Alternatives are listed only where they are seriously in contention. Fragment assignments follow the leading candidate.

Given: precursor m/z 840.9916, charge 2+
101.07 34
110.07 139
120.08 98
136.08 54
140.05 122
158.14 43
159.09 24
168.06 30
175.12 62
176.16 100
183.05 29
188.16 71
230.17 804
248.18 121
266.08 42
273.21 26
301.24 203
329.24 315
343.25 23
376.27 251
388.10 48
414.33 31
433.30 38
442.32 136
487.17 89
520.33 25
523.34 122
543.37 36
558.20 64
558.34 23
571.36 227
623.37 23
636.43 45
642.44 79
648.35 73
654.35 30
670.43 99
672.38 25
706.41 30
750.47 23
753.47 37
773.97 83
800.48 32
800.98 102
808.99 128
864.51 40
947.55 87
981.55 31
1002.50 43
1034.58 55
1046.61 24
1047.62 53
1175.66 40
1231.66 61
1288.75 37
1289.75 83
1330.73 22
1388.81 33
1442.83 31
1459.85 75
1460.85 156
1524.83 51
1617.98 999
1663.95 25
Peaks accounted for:
- 120.08: imm F
- 230.17: cleaved tag
- 301.24: a1
- 329.24: b1
- 376.27: y1
- 414.33: a2
- 442.32: b2
- 523.34: y2
- 543.37: a3
- 571.36: b3
- 636.43: y3
- 642.44: a4
- 670.43: b4
- 750.47: y4
- 753.47: b5-CH4SO
- 808.99: precursor-CH4SO²⁺
- 864.51: y5
- 947.55: y6-CH4SO
- 981.55: b7-CH4SO
- 1046.61: y7-CH4SO
- 1175.66: y8-CH4SO
- 1288.75: y9-CH4SO
Candidate peptides:
- (tmt)-VIEVM(ox)NNLFK(tmt) [0.99]
Chemical formula: C71[13C]8H131N15[15N]2O20S
Calculated mass: 1679.9686 Da
Precursor error: +0.0 ppm
Intensity explained: 47%
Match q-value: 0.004
Species: Nematostella vectensis
Precursor neutral mass: 1679.969 Da

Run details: The sample was sourced from Nematostella vectensis. Experimental condition: material: decellularized mesoglea (extracellular matrix). Enzyme used for proteolysis: trypsin. Analysis was carried out on Q Exactive.